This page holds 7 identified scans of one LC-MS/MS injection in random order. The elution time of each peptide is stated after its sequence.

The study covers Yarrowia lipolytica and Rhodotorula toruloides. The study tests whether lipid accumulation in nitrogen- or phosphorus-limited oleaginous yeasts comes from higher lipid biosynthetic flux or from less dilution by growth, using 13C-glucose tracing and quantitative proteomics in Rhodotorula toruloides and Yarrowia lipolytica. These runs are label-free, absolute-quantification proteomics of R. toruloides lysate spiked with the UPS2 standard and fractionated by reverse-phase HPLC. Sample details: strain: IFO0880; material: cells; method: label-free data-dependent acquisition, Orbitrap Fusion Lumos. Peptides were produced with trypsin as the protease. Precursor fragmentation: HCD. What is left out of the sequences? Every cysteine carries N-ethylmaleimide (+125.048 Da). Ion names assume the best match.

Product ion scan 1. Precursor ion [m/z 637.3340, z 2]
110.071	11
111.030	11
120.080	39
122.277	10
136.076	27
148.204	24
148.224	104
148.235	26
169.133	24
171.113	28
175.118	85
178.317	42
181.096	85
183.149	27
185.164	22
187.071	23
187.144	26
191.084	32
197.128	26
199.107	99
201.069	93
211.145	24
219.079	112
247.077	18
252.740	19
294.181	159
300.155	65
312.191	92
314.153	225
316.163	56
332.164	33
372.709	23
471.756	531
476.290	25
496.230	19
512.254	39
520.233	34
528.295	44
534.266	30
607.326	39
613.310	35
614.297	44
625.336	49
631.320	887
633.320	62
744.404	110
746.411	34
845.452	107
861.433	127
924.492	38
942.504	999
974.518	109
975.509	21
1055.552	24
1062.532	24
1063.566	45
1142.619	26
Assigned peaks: {"175.118": "y1", "534.266": "y4", "631.320": "y5", "316.163": "y5^2", "744.404": "y6", "372.709": "y6^2", "845.452": "y7", "942.504": "y8", "471.756": "y8^2", "528.295": "y9^2", "1142.619": "y10", "219.079": "b2", "332.164": "b3", "613.310": "y5-H2O", "614.297": "y5-NH3", "924.492": "y8-H2O", "201.069": "b2-H2O", "314.153": "b3-H2O", "512.254": "b5-H2O", "625.336": "b6-H2O", "191.084": "a2", "171.113": "internal PT-CO", "181.096": "internal PT-H2O", "183.149": "internal IP-CO", "199.107": "internal PT", "211.145": "internal IP", "294.181": "internal IPT-H2O", "312.191": "internal IPT", "120.080": "Imm-F"}
Candidates: {"MSIPTIPPFDR": "99%"}
RT (min): 77.6

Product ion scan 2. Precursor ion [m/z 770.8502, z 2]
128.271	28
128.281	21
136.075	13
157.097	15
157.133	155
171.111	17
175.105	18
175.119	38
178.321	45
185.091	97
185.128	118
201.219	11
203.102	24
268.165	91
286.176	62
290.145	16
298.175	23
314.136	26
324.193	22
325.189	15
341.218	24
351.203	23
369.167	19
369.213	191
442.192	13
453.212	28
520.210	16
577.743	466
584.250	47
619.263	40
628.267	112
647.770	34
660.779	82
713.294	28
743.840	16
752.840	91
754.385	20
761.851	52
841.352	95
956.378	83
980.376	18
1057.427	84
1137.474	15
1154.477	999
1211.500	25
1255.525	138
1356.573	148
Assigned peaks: {"175.119": "y1", "290.145": "y2", "453.212": "y3", "584.250": "y4", "713.294": "y5", "841.352": "y6", "956.378": "y7", "1057.427": "y8", "1154.477": "y9", "577.743": "y9^2", "1255.525": "y10", "628.267": "y10^2", "1356.573": "y11", "185.128": "b2", "286.176": "b3", "520.210": "y8-H2O^2", "619.263": "y10-H2O^2", "268.165": "b3-H2O", "369.213": "b4-H2O", "157.133": "a2", "761.851": "p-H2O^2", "185.091": "internal TT-H2O", "203.102": "internal TT", "314.136": "internal PTD", "442.192": "internal PTDQ", "136.075": "Imm-Y"}
Candidates: {"ALTTPTDQEMYDR": "99%"}
RT (min): 40.8

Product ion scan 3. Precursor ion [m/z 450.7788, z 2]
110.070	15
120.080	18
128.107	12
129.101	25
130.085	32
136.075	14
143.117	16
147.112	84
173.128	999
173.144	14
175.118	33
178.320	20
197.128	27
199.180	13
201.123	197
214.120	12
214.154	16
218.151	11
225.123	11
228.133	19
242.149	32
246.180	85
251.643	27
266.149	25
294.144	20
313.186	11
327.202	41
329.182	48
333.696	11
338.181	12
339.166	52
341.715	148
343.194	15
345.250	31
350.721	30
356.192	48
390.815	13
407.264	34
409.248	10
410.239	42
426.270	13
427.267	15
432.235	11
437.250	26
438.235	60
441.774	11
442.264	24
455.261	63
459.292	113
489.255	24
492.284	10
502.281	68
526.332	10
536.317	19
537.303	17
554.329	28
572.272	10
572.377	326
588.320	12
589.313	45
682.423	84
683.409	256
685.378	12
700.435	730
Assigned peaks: {"147.112": "y1", "246.180": "y2", "345.250": "y3", "459.292": "y4", "572.377": "y5", "700.435": "y6", "350.721": "y6^2", "407.264": "y7^2", "201.123": "b2", "329.182": "b3", "442.264": "b4", "129.101": "y1-H2O", "130.085": "y1-NH3", "683.409": "y6-NH3", "173.128": "a2", "441.774": "p-H2O^2", "214.120": "internal NV", "214.154": "internal LQ-CO", "228.133": "internal IN", "242.149": "internal LQ", "313.186": "internal NVV", "327.202": "internal INV", "356.192": "internal QIN", "426.270": "internal INVV", "455.261": "internal QINV"}
Candidates: {"SLQINVVK": "99%"}
RT (min): 46.0

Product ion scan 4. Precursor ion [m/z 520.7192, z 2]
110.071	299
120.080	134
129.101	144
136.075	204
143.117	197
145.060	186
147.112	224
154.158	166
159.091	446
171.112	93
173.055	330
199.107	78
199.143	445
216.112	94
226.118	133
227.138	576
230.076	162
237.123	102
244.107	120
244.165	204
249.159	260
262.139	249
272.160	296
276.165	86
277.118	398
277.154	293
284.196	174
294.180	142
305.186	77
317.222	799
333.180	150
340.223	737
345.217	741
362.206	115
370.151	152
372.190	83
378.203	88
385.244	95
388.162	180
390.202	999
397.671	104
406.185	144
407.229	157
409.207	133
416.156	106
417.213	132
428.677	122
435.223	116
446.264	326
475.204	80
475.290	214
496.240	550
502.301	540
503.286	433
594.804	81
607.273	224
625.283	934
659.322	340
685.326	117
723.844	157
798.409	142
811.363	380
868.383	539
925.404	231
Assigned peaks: {"147.112": "y1", "262.139": "y2", "409.207": "y3", "496.240": "y4", "625.283": "y5", "811.363": "y6", "406.185": "y6^2", "868.383": "y7", "925.404": "y8", "173.055": "b2", "230.076": "b3", "416.156": "b4", "129.101": "y1-H2O", "607.273": "y5-H2O", "397.671": "y6-NH3^2", "145.060": "a2", "388.162": "a4", "120.080": "Imm-F", "159.091": "Imm-W"}
Candidates: {"N[Deamidated]GGWESFDK": "99%"}
RT (min): 49.6

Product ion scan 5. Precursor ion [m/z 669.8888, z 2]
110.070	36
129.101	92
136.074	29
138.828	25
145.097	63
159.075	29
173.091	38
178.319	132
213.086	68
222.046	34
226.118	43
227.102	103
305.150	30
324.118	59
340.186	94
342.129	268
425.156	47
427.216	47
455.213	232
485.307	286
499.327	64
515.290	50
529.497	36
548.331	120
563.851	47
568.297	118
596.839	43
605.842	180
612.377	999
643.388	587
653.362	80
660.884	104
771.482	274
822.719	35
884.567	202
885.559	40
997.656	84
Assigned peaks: {"643.388": "y6", "771.482": "y7", "884.567": "y8", "997.656": "y9", "499.327": "y9^2", "563.851": "y10^2", "612.377": "y11^2", "213.086": "b2", "342.129": "b3", "455.213": "b4", "568.297": "b5", "596.839": "b11^2", "129.101": "y1-H2O", "324.118": "b3-H2O", "340.186": "b6-NH3^2", "427.216": "a4", "660.884": "p-H2O^2", "145.097": "internal TA-CO", "173.091": "internal TA", "227.102": "internal PE"}
Candidates: {"DPELLKPTAARK": "99%"}
RT (min): 37.0

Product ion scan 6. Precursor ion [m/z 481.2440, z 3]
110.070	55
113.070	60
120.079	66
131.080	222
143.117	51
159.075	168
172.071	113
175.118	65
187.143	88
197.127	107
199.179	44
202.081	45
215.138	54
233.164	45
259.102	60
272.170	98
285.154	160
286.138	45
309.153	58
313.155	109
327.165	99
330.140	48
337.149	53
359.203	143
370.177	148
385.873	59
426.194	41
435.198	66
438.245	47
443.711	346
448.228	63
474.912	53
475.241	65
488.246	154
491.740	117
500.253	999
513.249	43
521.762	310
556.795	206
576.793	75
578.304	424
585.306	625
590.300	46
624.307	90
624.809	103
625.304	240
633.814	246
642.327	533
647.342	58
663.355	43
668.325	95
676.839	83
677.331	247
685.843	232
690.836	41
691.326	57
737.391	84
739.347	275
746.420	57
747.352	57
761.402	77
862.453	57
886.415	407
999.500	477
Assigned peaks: {"175.118": "y1", "272.170": "y2", "359.203": "y3", "488.246": "y4", "625.304": "y5", "313.155": "y5^2", "739.347": "y6", "370.177": "y6^2", "886.415": "y7", "443.711": "y7^2", "999.500": "y8", "500.253": "y8^2", "556.795": "y9^2", "585.306": "y10^2", "642.327": "y11^2", "685.843": "y12^2", "159.075": "b2", "330.140": "b4", "435.198": "y7-NH3^2", "491.740": "y8-NH3^2", "576.793": "y10-NH3^2", "633.814": "y11-NH3^2", "676.839": "y12-H2O^2", "677.331": "y12-NH3^2", "426.194": "b5-NH3", "131.080": "a2", "475.241": "p-H2O^3", "172.071": "internal NG", "202.081": "internal SN", "259.102": "internal SNG", "285.154": "internal NGI", "110.070": "Imm-H", "120.079": "Imm-F"}
Candidates: {"ASNGILFNHESPR": "99%"}
RT (min): 37.3

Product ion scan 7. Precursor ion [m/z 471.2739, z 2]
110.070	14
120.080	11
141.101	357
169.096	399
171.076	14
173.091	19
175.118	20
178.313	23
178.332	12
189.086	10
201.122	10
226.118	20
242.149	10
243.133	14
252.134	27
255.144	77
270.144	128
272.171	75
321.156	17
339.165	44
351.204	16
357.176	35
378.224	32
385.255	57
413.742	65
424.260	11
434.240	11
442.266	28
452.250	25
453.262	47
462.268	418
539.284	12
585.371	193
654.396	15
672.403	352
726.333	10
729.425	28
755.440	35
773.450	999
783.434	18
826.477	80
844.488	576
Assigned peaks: {"175.118": "y1", "272.171": "y2", "385.255": "y3", "585.371": "y5", "672.403": "y6", "773.450": "y7", "844.488": "y8", "169.096": "b2", "270.144": "b3", "357.176": "b4", "255.144": "y2-NH3", "654.396": "y6-H2O", "755.440": "y7-H2O", "378.224": "y7-H2O^2", "826.477": "y8-H2O", "413.742": "y8-H2O^2", "252.134": "b3-H2O", "339.165": "b4-H2O", "452.250": "b5-H2O", "539.284": "b6-H2O", "141.101": "a2", "242.149": "a3", "462.268": "p-H2O^2", "171.076": "internal TS-H2O", "173.091": "internal AT", "189.086": "internal TS", "201.122": "internal SL"}
Candidates: {"PATSLSLPR": "99%"}
RT (min): 61.3